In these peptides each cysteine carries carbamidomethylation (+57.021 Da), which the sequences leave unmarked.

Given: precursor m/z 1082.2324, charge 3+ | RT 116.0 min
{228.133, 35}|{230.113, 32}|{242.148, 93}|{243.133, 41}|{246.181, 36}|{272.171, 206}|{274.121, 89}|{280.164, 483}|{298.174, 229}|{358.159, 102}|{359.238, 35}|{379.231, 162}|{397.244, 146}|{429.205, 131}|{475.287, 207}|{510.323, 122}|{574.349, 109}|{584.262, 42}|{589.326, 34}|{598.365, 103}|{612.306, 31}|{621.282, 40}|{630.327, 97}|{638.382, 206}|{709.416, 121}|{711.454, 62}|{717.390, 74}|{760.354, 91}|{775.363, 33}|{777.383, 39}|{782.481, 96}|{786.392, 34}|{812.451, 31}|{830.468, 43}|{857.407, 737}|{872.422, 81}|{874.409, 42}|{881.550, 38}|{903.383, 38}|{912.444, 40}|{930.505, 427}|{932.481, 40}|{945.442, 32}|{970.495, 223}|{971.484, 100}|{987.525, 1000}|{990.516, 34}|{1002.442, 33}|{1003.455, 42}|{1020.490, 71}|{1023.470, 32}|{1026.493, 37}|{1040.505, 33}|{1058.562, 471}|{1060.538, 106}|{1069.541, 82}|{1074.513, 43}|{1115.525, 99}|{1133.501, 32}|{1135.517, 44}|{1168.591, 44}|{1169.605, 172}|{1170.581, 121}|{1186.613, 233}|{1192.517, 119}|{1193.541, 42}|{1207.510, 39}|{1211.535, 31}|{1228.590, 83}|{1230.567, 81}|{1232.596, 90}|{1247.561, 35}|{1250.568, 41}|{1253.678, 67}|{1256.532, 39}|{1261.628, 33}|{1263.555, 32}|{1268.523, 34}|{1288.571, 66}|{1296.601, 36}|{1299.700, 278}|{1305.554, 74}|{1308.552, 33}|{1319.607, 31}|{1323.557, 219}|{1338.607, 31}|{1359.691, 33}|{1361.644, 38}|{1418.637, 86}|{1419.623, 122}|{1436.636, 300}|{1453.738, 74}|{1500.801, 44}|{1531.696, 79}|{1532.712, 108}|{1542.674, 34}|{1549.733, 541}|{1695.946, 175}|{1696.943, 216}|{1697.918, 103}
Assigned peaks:
| m/z | ion |
|---|---|
| 246.181 | y2+ +VK |
| 475.287 | y4+ +TQ |
| 574.349 | y5+ +V |
| 930.505 | y8+ +PCV |
| 987.525 | y9+ +G |
| 1058.562 | y10+ +A |
| 1186.613 | y11+ +Q |
| 1299.700 | y12+ +L |
| 1695.946 | y16+ |
| 630.327 | b6+ |
| 777.383 | b7+ +F |
| 1020.490 | b9+ +NE |
| 1135.517 | b10+ +D |
| 1192.517 | b11+ +G |
| 1323.557 | b12+ +M |
| 1436.636 | b13+ +L |
| 1549.733 | b14+ +I |
| 970.495 | y9-NH3+ |
| 1169.605 | y11-NH3+ |
| 612.306 | b6-H2O+ |
| 874.409 | b8-NH3+ |
| 1003.455 | b9-NH3+ |
| 1305.554 | b12-H2O+ |
| 1418.637 | b13-H2O+ |
| 1419.623 | b13-NH3+ |
| 1532.712 | b14-NH3+ |
| 228.133 | int QV |
| 230.113 | int TQ |
| 242.148 | int QI |
| 280.164 | int PVT-H2O |
| 298.174 | int PVT |
| 397.244 | int PVTV |
| 510.323 | int PVTVL |
| 638.382 | int PVTVLQ |
| 1696.943 | y16+ 13C |
Top hit: VGMTQIFNEDGMLIPVTVLQAGPCVVTQVK [very strong, 99%]
Mods: only the fixed ones
Formula: C143H238N36O43S3
Theoretical neutral mass: 3243.6706 Da
Cleavages seen: 16 of 29
Precursor neutral mass: 3243.675 Da
Order not shown by the fragments: V1-I6, N8-E9, P15-V18, P23-V25, T27-Q28, V29-K30

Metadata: Peptides were generated by digestion with trypsin.